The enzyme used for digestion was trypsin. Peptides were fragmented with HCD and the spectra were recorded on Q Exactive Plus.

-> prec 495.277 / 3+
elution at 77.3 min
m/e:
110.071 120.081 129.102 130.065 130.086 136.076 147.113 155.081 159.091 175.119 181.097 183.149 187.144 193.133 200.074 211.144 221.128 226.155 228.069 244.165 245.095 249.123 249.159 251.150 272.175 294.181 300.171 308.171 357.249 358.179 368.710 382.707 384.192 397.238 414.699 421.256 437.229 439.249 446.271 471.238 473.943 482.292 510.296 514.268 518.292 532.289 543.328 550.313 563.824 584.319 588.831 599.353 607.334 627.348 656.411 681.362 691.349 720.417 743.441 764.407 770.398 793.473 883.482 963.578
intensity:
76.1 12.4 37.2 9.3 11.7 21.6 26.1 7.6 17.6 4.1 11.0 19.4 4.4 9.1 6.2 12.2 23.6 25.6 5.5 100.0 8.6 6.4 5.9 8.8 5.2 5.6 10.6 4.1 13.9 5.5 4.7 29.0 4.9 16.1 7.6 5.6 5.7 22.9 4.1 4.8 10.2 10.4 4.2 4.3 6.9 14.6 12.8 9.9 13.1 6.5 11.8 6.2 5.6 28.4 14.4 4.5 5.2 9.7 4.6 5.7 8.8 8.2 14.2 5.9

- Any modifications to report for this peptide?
  Affirmative: oxidation on M1.

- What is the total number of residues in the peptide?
  Residues: 12.

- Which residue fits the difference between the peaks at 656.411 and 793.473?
  The peaks are 137.062 apart, matching histidine (H) with residue mass 137.059.

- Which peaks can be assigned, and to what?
  244.165: y2
110.071: imm. H
129.102: y1-H2O
627.348: b6-CH4SO
147.113: y1
226.155: y2-H2O
136.076: imm. Y
183.149: int PL-CO
159.091: imm. W
397.238: y6++
656.411: y5
357.249: y3
563.824: y9++
543.328: y4
211.144: int PL
130.086: y1-NH3
181.097: b2-CH4SO
300.171: int LW
482.292: y8++
473.943: precursor-CH4SO+++
550.313: int LHLW
251.150: int LH
245.095: b2
793.473: y6
963.578: y8
764.407: b7-CH4SO
437.229: int HLW
421.256: int GLHL
294.181: b3-CH4SO
358.179: b3
272.175: int LW-CO
691.349: b6
471.238: int YGLH
514.268: b5-CH4SO
308.171: int GLH

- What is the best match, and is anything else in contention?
  M[+15.9949]PLYGLHLWLPK
Match probability: 0.99

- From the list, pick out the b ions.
  b2, b3 and b6.